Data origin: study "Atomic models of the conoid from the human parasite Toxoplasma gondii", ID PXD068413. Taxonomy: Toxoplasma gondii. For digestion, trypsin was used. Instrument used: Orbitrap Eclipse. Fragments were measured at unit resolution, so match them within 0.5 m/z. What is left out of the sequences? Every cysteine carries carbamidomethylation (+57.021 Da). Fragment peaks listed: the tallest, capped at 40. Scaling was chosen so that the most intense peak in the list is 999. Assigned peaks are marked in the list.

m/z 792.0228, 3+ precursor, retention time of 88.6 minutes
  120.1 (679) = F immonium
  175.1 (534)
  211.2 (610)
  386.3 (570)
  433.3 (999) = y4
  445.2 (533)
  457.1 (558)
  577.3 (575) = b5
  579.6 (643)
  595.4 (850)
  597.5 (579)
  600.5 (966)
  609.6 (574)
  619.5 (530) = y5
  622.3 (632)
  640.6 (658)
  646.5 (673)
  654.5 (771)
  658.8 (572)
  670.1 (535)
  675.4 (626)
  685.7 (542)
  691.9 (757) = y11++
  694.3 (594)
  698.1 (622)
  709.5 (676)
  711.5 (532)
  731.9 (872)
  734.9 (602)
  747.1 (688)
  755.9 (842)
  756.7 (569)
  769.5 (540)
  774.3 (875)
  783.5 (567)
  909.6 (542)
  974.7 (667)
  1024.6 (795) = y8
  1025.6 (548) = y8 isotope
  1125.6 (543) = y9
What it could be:
- NM[Oxidation]VESSGASIEQTFEEWAQSK (prob. 90%)
Mods: oxidation on M2 | Calculated monoisotopic mass: 2373.0431 Da | Precursor mass error: +1.5 ppm | Bond coverage: 6 of 20 | Source protein: Uncharacterized protein (TGME49_275650, S8GTL7) | Order not fixed by the main ion series: N1-S5, S6-I10, E11-Q12, F14-E16, A18-K21